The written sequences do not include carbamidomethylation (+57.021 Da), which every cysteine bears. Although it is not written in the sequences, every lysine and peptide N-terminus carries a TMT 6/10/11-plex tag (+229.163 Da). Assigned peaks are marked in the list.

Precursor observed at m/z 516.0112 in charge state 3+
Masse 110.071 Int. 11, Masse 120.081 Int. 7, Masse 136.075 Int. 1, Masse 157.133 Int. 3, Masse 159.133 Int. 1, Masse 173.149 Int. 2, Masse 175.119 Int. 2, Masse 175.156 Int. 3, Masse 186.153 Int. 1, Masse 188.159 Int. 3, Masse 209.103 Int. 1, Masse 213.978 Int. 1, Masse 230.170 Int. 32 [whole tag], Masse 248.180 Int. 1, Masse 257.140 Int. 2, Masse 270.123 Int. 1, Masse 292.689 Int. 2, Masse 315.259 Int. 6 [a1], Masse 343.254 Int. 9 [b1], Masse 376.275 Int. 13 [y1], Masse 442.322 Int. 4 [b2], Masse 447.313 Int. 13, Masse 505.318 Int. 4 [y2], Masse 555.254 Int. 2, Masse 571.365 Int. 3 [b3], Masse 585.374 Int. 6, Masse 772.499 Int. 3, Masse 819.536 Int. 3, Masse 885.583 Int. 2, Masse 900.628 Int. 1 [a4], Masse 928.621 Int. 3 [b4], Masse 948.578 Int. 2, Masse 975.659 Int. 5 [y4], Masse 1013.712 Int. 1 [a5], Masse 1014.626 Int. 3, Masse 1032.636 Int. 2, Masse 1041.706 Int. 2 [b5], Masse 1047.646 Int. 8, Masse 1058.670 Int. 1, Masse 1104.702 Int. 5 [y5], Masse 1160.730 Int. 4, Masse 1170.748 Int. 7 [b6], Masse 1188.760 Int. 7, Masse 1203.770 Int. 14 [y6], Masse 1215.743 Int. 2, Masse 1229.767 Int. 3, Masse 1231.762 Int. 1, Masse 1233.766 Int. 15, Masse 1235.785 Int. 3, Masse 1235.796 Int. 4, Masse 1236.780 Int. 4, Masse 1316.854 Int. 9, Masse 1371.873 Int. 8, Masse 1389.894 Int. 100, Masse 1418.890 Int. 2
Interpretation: IVEKLEK (50%); alternatively LVEKLEK (50%)
Neutral mass: 1545.012 Da

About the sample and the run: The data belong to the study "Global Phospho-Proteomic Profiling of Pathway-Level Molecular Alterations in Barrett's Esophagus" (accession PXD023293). The sample was obtained from Homo sapiens. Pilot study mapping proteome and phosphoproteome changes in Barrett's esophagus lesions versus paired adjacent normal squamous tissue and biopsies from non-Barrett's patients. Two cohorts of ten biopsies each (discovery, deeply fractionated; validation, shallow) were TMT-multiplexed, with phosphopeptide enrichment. Experimental condition: material: esophageal biopsy; multiplexed: Barrett's esophagus, paired adjacent normal and non-Barrett's control biopsies. The digest was prepared with trypsin. Spectra were acquired on Q Exactive HF-X. Fragment peaks have been charge-reduced to 1+ wherever their charge could be determined.